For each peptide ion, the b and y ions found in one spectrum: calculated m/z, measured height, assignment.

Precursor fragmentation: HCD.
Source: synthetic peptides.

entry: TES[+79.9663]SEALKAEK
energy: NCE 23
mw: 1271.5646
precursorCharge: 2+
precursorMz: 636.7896
mz_array: [231.098,347.193,398.096,475.287,521.744,563.737,586.266,614.171,659.409,685.208,788.451,798.292,875.483,926.387,997.424,1042.482,1126.466]
intensity_array: [43,41,20,45,100,4,12,11,26,11,17,13,27,10,10,26,17]
ann: ["b2","y3","b3","y4","y9^2+","b10^2+","y10^2+","b5","y6","b6","y7","b7","y8","b8","b9","y9","b10"]

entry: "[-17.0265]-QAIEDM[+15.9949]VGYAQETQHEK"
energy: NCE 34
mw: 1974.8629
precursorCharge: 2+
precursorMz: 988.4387
mz_array: [147.113,183.076,276.155,296.160,413.214,425.203,485.733,540.230,567.265,595.775,642.321,645.310,687.265,718.827,771.363,776.341,786.334,840.862,843.355,897.404,899.422,915.386,970.459,1006.419,1133.522,1190.544,1289.612,1436.647,1551.674]
intensity_array: [7,3,14,64,82,30,3,95,3,5,43,5,37,2,27,2,6,1,7,3,22,12,59,1,25,100,23,2,2]
ann: ["y1","b2","y2","b3","y3","b4","y8^2+","b5","y9^2+","y10^2+","y5","y11^2+","b6","y12^2+","y6","y13^2+","b7","y14^2+","b8","y15^2+","y7","b16^2+","y8","b9","y9","y10","y11","y12","y13"]

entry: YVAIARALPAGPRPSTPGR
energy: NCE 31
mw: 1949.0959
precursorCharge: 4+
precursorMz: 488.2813
mz_array: [263.139,498.273,501.955,539.650,546.799,563.329,596.352,614.326,638.860]
intensity_array: [4,1,3,7,8,100,21,2,2]
ann: ["b2","y10^2+","y15^3+","y16^3+","y11^2+","y17^3+","y18^3+","y6","y13^2+"]

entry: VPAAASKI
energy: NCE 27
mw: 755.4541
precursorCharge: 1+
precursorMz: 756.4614
mz_array: [197.128,260.197,268.166,339.203,347.229,410.240,418.266,489.303,497.272,560.340,625.367,657.393]
intensity_array: [7,12,7,24,18,62,22,23,40,9,100,35]
ann: ["b2","y2","b3","b4","y3","b5","y4","y5","b6","y6","b7","y7"]

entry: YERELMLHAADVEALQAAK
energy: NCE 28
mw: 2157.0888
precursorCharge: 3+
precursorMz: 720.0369
mz_array: [147.113,218.150,289.187,536.766,572.284,601.367,607.803,612.323,665.316,714.851,730.409,779.372,814.891,822.381,829.478,871.433,935.466,944.505,970.980,1015.542,1086.579]
intensity_array: [17,8,17,100,83,17,33,33,67,25,25,25,58,17,25,25,100,33,8,58,58]
ann: ["y1","y2","y3","b8^2+","b9^2+","y6","b10^2+","y12^2+","b11^2+","b12^2+","y7","b13^2+","b14^2+","b6","y8","b15^2+","b7","y9","b17^2+","y10","y11"]

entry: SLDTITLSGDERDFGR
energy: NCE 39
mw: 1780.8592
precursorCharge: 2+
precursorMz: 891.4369
mz_array: [175.119,201.123,232.140,316.150,379.209,417.198,476.218,494.236,519.734,530.282,576.276,626.799,631.330,650.337,683.341,733.865,779.379,791.379,1038.460,1252.592,1403.665]
intensity_array: [62,80,10,54,100,38,12,22,3,3,3,4,2,2,7,29,16,4,3,3,11]
ann: ["y1","b2","y2","b3","y3","b4","y8^2+","y4","y9^2+","b5","y10^2+","y11^2+","b6","y5","y12^2+","y13^2+","y6","y14^2+","y9","y11","b13"]

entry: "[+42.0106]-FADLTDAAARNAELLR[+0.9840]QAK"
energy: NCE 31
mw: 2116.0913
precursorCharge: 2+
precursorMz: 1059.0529
mz_array: [147.113,218.150,261.123,346.208,376.150,489.234,503.294,590.282,616.378,694.826,706.902,751.368,764.416,871.481,928.995,964.513,1388.644,1501.728,1614.812]
intensity_array: [9,33,11,100,36,32,15,12,9,12,33,14,10,19,36,20,46,34,39]
ann: ["y1","y2","b2","y3","b3","b4","y4","b5","y5","b13^2+","y13^2+","b14^2+","y14^2+","y16^2+","y17^2+","y18^2+","b13","b14","b15"]

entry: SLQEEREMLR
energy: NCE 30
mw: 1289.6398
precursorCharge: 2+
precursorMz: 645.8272
mz_array: [175.119,201.123,288.203,329.182,352.697,417.219,419.243,481.740,545.769,548.286,602.311,743.368,872.411,1003.451,1116.535]
intensity_array: [100,31,8,15,38,65,35,4,19,19,12,4,27,27,62]
ann: ["y1","b2","y2","b3","y5^2+","y6^2+","y3","y7^2+","y8^2+","y4","y9^2+","b6","b7","b8","b9"]